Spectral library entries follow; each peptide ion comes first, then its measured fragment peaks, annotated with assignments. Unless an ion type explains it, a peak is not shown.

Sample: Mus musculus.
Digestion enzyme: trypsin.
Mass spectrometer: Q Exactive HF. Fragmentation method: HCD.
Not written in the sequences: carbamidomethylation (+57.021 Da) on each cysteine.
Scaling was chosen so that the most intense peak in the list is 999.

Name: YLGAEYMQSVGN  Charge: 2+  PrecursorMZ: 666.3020
	159.113=106 internal SV-28
	173.056=999 y2-17
	187.108=94 internal SV
	190.083=844 y2
	244.129=49 internal SVG
	249.160=298 a2
	258.109=70 internal GAE
	260.106=80 internal MQ
	277.155=128 b2
	289.151=109 y3
	293.113=67 internal EY
	334.175=107 b3
	376.183=68 y4
	405.214=55 b4
	421.172=126 internal GAEY
	423.169=71 internal YMQ
	506.262=62 a5
	534.256=118 b5
	552.213=89 internal EYMQ
	669.326=71 a6
	697.320=147 b6
	828.359=63 b7
	1025.439=64 b9-18
P(correct): 99%

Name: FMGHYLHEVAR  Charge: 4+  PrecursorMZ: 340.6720
	175.119=567 y1
	246.157=401 y2
	251.122=153 a2
	306.167=605 y5^2
	345.225=674 y3
	358.151=479 internal GHY
	361.191=163 y9^3
	361.524=171 y9^3 13C
	404.870=134 y10^3
	414.213=134 internal HYL
	444.241=227 y7^2
	474.268=999 y4
	512.770=207 y8^2
	541.281=356 y9^2
	611.327=689 y5
	724.411=413 y6
	887.475=507 y7
P(correct): 99%

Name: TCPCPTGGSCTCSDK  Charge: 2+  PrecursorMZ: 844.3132
	147.113=31 y1
	230.096=322 internal CP-28
	234.091=69 a2
	258.091=631 internal CP
	262.086=228 b2
	349.172=35 y3
	509.205=33 y4
	519.171=42 b4
	585.231=106 y11^2
	665.247=74 y12^2
	704.769=31 y13-18^2
	713.774=299 y13^2
	857.309=25 y7
	914.333=54 y8
	971.355=182 y9
	1072.406=75 y10
	1151.445=68 y11-18
	1169.457=999 y11
	1329.488=45 y12
	1426.541=331 y13
P(correct): 99%

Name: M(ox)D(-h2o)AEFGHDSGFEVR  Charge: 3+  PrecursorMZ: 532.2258
	175.119=289 y1
	217.064=87 a2
	245.059=97 b2
	253.094=99 internal HD
	257.161=71 y2-17
	274.188=512 y2
	393.648=286 b7^2
	403.230=71 y3
	445.139=201 b4
	451.161=509 b8^2
	473.723=204 y8^2
	494.678=92 b9^2
	514.182=76 b10-18^2
	523.189=197 b10^2
	526.222=111 parent-18^3
	526.556=146 parent-18^3 13C
	575.768=76 y10^2
	592.206=128 b5
	596.723=73 b11^2
	607.321=315 y5
	649.230=999 b6
	661.244=115 b12^2
	675.807=62 y12^2
	694.353=743 y6
	791.374=100 y7-18
	809.380=849 y7
P(correct): 90%

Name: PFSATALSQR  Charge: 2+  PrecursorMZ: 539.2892
	175.119=88 y1
	217.134=620 a2
	245.129=225 b2
	314.150=41 b3-18
	332.161=114 b3
	373.183=33 y3-17
	385.188=34 b4-18
	390.209=66 y3
	503.293=81 y4
	530.281=34 parent-18^2
	574.331=160 y5
	675.379=237 y6
	746.416=206 y7
	815.441=68 y8-18
	833.448=999 y8
	962.502=47 y9-18
	980.517=362 y9
P(correct): 99%